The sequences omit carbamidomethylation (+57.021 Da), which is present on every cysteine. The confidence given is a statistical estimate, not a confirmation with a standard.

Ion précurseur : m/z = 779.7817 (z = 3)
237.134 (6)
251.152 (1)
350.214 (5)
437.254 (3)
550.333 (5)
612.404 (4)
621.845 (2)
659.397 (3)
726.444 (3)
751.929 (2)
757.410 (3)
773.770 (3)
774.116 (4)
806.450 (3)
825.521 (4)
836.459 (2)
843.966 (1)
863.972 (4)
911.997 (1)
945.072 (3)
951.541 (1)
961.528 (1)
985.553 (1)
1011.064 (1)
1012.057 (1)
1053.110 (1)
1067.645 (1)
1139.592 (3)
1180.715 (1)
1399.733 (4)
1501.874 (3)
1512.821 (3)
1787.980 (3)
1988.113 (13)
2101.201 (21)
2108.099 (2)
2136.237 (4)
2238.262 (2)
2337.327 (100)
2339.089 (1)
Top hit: VHLSLTANPSHLEIVNPVVIGK
Estimated probability: 0.99
Alternatives: nothing close
Mods: none | Calculated monoisotopic mass: 2336.3216 Da | Bonds covered: 17 of 21 | Organism: Caulobacter vibrioides | Neutral mass: 2336.323 Da | Stretches of unproven order: A7-N8, P9-S10, I20-K22
Peak identities:
m/z 612.40: y(6)
m/z 726.44: y(7)
m/z 825.52: y(8)
m/z 1067.65: y(10)
m/z 1180.72: y(11)
m/z 659.40: y(12)(2+)
m/z 1501.87: y(14)
m/z 843.97: y(16)(2+)
m/z 1787.98: y(17)
m/z 1988.11: y(19)
m/z 2101.20: y(20)
m/z 2238.26: y(21)
m/z 237.13: b(2)
m/z 350.21: b(3)
m/z 437.25: b(4)
m/z 550.33: b(5)
m/z 836.46: b(8)
m/z 1399.73: b(13)
m/z 1512.82: b(14)
m/z 806.45: b(15)(2+)
m/z 912.00: b(17)(2+)
m/z 961.53: b(18)(2+)
m/z 1011.06: b(19)(2+)
m/z 985.55: y(19)-H2O(2+)
m/z 1139.59: b(11)-H2O
m/z 773.77: precursor-H2O(3+)
m/z 774.12: precursor-NH3(3+)
m/z 2337.33: precursor
m/z 251.15: int HL

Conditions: The biological material was derived from Caulobacter vibrioides NA1000. Sample details: strain: NA1000; material: whole cells. Enzyme: trypsin. Spectra were acquired on timsTOF Pro.